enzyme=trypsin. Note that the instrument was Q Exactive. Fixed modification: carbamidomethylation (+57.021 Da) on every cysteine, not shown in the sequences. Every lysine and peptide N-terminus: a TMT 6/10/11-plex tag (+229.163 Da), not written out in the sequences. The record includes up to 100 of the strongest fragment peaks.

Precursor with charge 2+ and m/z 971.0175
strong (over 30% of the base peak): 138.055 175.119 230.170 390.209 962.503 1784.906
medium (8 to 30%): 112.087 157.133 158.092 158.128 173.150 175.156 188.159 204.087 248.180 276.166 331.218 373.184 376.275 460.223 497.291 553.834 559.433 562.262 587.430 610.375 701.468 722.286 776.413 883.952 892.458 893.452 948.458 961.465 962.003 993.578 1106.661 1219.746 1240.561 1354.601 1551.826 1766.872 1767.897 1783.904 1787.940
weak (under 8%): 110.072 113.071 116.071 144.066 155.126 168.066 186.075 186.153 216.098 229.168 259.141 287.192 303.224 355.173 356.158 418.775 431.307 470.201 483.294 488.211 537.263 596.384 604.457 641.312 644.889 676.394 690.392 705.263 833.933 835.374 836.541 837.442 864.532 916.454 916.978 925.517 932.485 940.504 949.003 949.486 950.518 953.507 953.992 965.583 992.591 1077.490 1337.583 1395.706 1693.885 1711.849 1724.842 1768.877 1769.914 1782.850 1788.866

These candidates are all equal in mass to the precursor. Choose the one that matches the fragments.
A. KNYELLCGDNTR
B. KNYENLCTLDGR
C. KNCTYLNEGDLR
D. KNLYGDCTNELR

Choice A (KNYELLCGDNTR). Matching the b and y ions to the spectrum gives 21 for A, 10 for B, 6 for C and 6 for D.

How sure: 99%
Peak assignments:
112.087: imm(R-NH3)
158.092: y1-NH3
175.119: y1
216.098: internal NT
230.170: cleaved tag
259.141: y2-NH3
276.166: y2
373.184: y3-NH3
390.209: y3
488.211: y4-NH3
559.433: a1
562.262: y5
587.430: b1
610.375: b6^2
690.392: b7^2
701.468: b2
705.263: y6-NH3
722.286: y6
776.413: b9^2
835.374: y7
836.541: a3
864.532: b3
883.952: b11^2
948.458: y8
962.003: p-H2O^2
962.503: p-NH3^2
965.583: a4
993.578: b4
1077.490: y9
1106.661: b5
1219.746: b6
1240.561: y10
1337.583: y11-NH3
1354.601: y11
1551.826: b9